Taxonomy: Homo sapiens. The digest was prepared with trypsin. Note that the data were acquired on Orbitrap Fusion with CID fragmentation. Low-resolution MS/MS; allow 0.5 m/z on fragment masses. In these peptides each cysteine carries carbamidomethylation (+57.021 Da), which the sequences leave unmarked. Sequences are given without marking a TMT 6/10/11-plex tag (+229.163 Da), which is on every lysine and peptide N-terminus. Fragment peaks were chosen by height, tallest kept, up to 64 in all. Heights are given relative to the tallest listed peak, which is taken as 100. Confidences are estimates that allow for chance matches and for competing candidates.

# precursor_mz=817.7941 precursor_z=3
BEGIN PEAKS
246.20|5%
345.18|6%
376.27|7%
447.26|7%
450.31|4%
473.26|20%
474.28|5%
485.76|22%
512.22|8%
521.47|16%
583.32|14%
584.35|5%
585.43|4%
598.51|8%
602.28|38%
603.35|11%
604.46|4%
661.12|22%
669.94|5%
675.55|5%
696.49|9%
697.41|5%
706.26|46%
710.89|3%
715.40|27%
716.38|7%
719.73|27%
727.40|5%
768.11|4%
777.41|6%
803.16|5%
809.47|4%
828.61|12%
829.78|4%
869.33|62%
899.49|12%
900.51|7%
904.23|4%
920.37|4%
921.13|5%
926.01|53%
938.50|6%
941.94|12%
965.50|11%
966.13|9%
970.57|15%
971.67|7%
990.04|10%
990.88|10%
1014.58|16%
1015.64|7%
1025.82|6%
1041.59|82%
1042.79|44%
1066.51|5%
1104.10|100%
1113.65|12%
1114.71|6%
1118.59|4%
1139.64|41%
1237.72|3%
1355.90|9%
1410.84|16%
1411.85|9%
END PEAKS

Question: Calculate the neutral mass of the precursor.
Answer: That works out to 2450.360 Da: (m/z − 1.00728) × 3.

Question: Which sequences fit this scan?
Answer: LAALEGDAAPSLVDALLEQVAR
P(correct): 99%
Competing matches: -

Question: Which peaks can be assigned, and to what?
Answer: y2 (246.20); y3 (345.18); y4 (473.26); y4 isotope (474.28); b8 2+ (485.76); b9 2+ (521.47); b4 (598.51); y5 (602.28); y5 isotope (603.35); b12-H2O 2+ (661.12); b12 2+ (669.94); y13 2+ (706.26); y6 (715.40); y6 isotope (716.38); b13 2+ (719.73); b5 (727.40); y7 (828.61); y7 isotope (829.78); b16 2+ (869.33); b7 or y8 (899.49); b17 2+ (926.01); b8 (970.57); b8 isotope (971.67); b18 2+ (990.04); y9 (1014.58); y9 isotope (1015.64); b9 (1041.59); b9 isotope (1042.79); b20 2+ (1104.10); y10 (1113.65); y10 isotope (1114.71); y13 (1410.84); y13 isotope (1411.85)

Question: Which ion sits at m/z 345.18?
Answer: That's y3 at m/z 345.18, in other words the last 3 residues (VAR), charge 1+.

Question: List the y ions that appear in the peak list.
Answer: y2, y3, y4, y5, y6, y7, y9, y10 and y13.